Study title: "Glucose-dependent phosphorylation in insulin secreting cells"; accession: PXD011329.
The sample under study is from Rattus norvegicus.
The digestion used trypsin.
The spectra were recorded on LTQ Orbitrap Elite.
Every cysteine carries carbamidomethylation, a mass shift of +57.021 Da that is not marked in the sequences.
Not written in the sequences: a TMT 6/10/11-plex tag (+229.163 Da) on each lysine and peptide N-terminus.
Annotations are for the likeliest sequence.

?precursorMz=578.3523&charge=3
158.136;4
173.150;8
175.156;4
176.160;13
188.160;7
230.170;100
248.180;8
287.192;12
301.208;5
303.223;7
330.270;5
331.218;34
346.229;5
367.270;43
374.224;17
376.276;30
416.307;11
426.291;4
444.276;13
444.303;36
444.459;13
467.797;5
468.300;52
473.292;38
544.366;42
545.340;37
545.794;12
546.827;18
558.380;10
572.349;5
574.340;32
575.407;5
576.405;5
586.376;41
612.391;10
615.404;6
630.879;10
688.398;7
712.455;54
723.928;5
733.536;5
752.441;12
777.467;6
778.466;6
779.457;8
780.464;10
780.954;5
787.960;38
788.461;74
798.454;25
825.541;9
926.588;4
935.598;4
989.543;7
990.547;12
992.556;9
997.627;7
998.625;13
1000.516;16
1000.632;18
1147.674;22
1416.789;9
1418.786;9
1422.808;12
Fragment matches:
376.28	y_1
733.54	y_2
367.27	y_2^2
935.60	y_4
468.30	y_4^2
1147.67	y_6
574.34	y_6^2
630.88	y_7^2
723.93	y_9^2
287.19	b_1
374.22	b_2
473.29	b_3
586.38	b_4
798.45	b_6
1000.52	b_8
346.23	a_2
558.38	a_4
572.35	precursor-H2O^3
230.17	cleaved tag
Top candidate: GSVLPDSDKK
Confidence in the match: 0.99
Other contenders: nothing close
Elemental formula: C68[13C]12H136N15[15N]3O23
Monoisotopic mass: 1732.0339 Da
Mass error: +0.7 ppm
Intensity explained: 42%
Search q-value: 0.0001
Neutral mass: 1732.035 Da
Residues the ladder does not order: P5-D6, S7-D8